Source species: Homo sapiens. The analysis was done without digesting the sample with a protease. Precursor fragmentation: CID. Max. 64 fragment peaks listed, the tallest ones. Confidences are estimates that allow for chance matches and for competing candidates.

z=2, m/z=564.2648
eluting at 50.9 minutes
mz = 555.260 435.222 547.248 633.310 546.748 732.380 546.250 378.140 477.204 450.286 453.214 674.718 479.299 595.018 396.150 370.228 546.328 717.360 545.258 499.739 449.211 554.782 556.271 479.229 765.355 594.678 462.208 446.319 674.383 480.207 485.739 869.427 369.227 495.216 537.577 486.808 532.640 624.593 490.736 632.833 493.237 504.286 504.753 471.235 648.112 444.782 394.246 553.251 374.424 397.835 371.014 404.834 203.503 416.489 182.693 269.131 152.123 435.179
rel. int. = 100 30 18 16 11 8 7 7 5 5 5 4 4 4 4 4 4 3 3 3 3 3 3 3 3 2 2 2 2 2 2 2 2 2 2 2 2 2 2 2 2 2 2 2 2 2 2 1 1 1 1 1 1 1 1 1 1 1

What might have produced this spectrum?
{"EEHVNRTGW": "99%"}

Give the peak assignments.
555.260 parent-H2O++; 435.222 y(7)++; 633.310 y(5); 732.380 y(6); 378.140 b(3)-H2O; 477.204 b(4)-H2O; 453.214 b(8)-H2O++; 396.150 b(3); 499.739 y(8)++; 765.355 b(6); 869.427 y(7); 495.216 b(4); 490.736 y(8)-H2O++

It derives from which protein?
KAT8 regulatory NSL complex subunit 3 (KANSL3, Q9P2N6), residues 124 to 132.

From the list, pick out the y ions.
y5, y6, y7 and y8.

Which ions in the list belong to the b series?
b3, b4 and b6.